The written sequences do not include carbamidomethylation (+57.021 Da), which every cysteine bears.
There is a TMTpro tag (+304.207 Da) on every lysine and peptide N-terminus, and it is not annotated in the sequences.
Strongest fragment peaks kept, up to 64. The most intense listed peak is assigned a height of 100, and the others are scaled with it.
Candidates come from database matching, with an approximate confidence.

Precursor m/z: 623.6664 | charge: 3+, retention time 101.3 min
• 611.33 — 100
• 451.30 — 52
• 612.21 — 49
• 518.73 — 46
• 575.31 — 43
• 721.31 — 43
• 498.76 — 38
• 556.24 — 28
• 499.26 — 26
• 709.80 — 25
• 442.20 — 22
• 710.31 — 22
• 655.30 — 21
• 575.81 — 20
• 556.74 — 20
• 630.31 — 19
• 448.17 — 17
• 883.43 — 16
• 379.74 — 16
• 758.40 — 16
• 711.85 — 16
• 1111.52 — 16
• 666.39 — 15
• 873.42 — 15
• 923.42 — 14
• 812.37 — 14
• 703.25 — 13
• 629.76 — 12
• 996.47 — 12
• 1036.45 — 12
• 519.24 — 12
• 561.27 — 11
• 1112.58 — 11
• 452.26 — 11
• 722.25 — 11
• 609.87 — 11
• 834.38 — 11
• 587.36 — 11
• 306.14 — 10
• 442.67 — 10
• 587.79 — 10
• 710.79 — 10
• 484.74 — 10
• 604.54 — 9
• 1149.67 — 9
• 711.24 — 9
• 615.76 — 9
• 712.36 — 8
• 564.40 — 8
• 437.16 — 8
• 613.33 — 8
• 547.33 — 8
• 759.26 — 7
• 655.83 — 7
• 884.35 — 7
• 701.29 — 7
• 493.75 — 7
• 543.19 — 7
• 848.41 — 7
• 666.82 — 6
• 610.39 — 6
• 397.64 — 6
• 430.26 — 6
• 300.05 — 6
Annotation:
451.30 y1 +K
611.33 y2 +C
306.14 y2^2
758.40 y3 +F
379.74 y3^2
873.42 y4 +D
437.16 y4^2
493.75 y5^2 +L
812.37 b4
883.43 b5 +A
442.20 b5^2
996.47 b6 +L
498.76 b6^2
1111.52 b7 +D
556.24 b7^2
630.31 b8^2 +F
709.80 b9^2 +C
547.33 b7-18^2
452.26 y1 M+1
612.21 y2 M+1
759.26 y3 M+1
884.35 b5 M+1
1112.58 b7 M+1
Call: SFSWALDFCK, medium, 75% or FSSWALDFCK, very low, 15%
More than one peptide fits the precursor and some of the fragments.

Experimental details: The sample comes from Macaca mulatta. The sample: run type: fraction series; material: seminal fluid; mixed conditions: pre-THC, moderate THC, heavy THC and post-discontinuation samples plus pooled reference. Proteolysis: trypsin. These spectra were measured on Orbitrap Fusion. Low-resolution MS/MS; allow 0.5 m/z on fragment masses.